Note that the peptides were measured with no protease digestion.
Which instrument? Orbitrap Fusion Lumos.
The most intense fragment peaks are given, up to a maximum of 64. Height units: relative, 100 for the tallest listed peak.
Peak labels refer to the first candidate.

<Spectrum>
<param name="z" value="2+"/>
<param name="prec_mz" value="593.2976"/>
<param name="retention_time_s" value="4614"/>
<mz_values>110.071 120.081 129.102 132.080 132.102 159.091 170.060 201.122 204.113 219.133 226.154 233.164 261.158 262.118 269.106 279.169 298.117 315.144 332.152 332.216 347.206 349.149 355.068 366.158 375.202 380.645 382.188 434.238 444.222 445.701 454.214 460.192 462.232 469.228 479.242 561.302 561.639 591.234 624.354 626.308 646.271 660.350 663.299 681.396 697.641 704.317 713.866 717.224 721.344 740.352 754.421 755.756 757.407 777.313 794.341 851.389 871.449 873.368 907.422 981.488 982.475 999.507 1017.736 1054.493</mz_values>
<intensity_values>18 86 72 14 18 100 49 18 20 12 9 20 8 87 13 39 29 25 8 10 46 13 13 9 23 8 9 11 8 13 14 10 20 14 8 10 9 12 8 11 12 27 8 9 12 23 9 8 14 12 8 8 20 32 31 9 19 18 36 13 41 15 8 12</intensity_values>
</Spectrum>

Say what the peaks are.
y1+ +L at 132.102; y2+ +F at 279.169; y5+ +HML at 660.350; y6+ +P at 757.407; y7+ +N at 871.449; y8+ +Q at 999.507; b2+ +WQ at 315.144; b5+ +NPH at 663.299; b5++ at 332.152; b6+ +M at 794.341; b7+ +L at 907.422; b7++ at 454.214; b8+ +F at 1054.493; y2-H2O+ at 261.158; y8-NH3+ at 982.475; b2-NH3+ at 298.117; b5-NH3+ at 646.271; b6-NH3+ at 777.313; b7-NH3++ at 445.701; internal-HM at 269.106; internal-PHM at 366.158; internal-HML at 382.188; internal-PHML at 479.242; internal-PHMLF at 626.308; Imm-H at 110.071; Imm-F at 120.081; Imm-W at 159.091

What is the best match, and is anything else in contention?
WQNPHMLFL
Chance of being right: 0.99

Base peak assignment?
At m/z 159.091: Imm-W, corresponding to the immonium ion of tryptophan.